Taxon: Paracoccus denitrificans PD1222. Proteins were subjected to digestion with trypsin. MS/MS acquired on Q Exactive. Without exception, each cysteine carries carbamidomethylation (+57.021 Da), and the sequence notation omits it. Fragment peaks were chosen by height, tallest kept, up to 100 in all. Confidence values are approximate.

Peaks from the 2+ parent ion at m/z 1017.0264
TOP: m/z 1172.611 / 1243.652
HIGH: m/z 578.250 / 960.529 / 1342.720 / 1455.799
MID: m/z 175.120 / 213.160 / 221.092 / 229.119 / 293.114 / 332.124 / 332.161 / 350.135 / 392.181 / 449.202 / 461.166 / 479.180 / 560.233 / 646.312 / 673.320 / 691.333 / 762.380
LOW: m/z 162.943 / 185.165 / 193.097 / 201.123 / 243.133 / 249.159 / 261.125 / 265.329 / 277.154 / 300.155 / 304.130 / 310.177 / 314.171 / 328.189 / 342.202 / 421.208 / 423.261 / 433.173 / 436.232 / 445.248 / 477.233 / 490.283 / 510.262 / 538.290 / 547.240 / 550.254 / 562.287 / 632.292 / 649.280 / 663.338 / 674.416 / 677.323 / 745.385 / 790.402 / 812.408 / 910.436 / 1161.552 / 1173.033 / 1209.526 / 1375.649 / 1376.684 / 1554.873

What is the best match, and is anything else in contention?
EGYEVLVAPDGTQALAMIR (confident)

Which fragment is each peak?
175.120 y1, 185.165 int(VL-28), 193.097 int(GY-28), 201.123 int(EV-28), 213.160 int(VL), 221.092 int(GY), 229.119 int(EV), 293.114 int(YE), 332.124 b3-18, 342.202 int(EVL), 350.135 b3, 392.181 int(YEV), 449.202 int(GYEV), 461.166 b4-18, 479.180 b4, 490.283 y4, 538.290 y10^2, 550.254 a5, 560.233 b5-18, 578.250 b5, 663.338 a6, 673.320 b6-18, 691.333 b6, 790.402 b7, 960.529 y9, 1172.611 y11, 1243.652 y12, 1342.720 y13, 1455.799 y14, 1554.873 y15

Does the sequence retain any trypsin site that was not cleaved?
No site was missed.

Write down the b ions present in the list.
b3, b4, b5, b6 and b7.

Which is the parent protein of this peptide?
Response regulator receiver protein (Pden_5113, A1BCC9), residues 25 to 43.

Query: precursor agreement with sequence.
Calculation gives m/z 1017.0222, hence an error of +4.1 ppm.